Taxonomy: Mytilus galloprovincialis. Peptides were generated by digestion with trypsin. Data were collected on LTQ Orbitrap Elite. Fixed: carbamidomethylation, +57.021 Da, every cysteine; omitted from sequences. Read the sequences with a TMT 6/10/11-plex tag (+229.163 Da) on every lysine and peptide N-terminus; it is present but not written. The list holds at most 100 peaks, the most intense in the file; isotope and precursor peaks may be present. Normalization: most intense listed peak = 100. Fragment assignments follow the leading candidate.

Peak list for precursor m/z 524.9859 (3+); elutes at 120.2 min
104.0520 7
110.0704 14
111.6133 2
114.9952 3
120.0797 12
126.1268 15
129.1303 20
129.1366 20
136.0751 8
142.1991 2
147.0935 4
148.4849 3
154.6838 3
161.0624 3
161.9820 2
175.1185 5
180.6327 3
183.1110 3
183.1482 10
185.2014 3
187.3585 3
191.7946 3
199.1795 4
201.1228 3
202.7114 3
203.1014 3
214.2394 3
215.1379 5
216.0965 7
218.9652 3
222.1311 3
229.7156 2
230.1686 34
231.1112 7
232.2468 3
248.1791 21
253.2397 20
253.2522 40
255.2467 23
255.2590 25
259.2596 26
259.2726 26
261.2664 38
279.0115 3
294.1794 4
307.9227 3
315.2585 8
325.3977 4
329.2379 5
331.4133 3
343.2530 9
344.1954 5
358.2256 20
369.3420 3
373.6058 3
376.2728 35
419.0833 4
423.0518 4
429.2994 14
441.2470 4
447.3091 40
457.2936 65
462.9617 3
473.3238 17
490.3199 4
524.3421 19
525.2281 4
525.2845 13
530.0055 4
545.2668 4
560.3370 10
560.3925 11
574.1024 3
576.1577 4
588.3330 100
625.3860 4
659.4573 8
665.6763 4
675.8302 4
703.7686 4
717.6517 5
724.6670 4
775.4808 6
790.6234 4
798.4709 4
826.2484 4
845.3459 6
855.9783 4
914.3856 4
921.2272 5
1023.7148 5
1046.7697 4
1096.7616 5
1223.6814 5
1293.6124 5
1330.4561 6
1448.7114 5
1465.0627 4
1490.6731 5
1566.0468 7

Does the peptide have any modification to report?
No, nothing to report.

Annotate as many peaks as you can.
376.27 y1 +K
447.31 y2 +A
560.39 y3 +I
775.48 y5 +TN
358.23 b2 +GA
457.29 b3 +V
588.33 b4 +M
798.47 b6 +PI
429.30 a3
560.34 a4
441.25 int(VMPI)
104.05 immonium M
230.17 intact tag
126.13 reporter ion
129.13 reporter ion
129.14 reporter ion

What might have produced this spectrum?
GAVMPITNIAK
Probability: 0.99